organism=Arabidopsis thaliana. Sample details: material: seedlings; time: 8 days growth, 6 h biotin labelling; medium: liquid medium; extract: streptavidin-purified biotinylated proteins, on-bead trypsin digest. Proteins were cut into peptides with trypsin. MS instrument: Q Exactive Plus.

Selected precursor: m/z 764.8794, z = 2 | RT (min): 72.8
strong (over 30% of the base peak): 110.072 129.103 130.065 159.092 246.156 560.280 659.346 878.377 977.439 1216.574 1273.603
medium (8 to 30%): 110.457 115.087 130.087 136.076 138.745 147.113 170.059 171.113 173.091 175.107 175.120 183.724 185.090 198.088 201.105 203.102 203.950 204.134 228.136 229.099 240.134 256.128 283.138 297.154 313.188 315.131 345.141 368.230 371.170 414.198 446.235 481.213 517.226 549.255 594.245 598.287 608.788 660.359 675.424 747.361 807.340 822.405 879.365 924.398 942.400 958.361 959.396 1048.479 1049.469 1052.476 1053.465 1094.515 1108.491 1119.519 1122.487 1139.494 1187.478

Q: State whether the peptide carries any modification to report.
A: No, none to report.

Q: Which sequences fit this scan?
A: AAIGPAAVAEEEGSEK 99%

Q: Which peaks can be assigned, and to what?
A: 147.113 [y1+], 549.255 [y5+], 807.340 [y7+], 878.377 [y8+], 977.439 [y9+], 1048.479 [y10+], 1119.519 [y11+], 1216.574 [y12+], 608.788 [y12++], 1273.603 [y13+], 313.188 [b4+], 129.103 [y1-H2O+], 130.087 [y1-NH3+], 115.087 [a2+], 240.134 [internal-PAA], 297.154 [internal-GPAA]

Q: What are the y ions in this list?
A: y1, y5, y7, y8, y9, y10, y11, y12 and y13.

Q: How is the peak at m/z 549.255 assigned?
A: At m/z 549.255: y5+, corresponding to the last 5 residues (EGSEK), charge 1+.